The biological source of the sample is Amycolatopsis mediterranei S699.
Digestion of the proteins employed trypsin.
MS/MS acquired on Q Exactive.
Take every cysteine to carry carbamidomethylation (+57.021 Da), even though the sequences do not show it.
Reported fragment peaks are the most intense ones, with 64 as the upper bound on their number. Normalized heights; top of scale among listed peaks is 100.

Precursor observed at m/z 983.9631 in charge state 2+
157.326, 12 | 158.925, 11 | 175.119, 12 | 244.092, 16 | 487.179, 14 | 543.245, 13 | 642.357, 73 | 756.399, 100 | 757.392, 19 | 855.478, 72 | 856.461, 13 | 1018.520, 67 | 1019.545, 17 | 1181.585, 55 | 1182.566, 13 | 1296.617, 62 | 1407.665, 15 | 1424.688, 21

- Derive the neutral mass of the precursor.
  Using (m/z − 1.00728) × 2, the mass is 1965.912 Da.

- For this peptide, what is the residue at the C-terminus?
  Arginine (R)

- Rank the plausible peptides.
  LGENEQDYYVNGPELAR - 99%

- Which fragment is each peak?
  756.40 = y7, 642.36 = y6, 855.48 = y8, 1018.52 = y9, 1296.62 = y11, 1181.59 = y10, 1424.69 = y12, 244.09 = internal-EN, 1407.67 = y12-NH3, 487.18 = internal-NEQD, 543.25 = b5, 175.12 = y1

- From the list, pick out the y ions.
  y1, y6, y7, y8, y9, y10, y11 and y12.

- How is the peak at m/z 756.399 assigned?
  m/z 756.399 is identified as y7, representing the last 7 residues (NGPELAR), charge 1+.

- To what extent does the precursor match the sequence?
  Taking 983.9607 as the calculated m/z, the error equals +2.4 ppm.

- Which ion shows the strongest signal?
  The peak at m/z 756.399 comes from y7, that is, the last 7 residues (NGPELAR), charge 1+.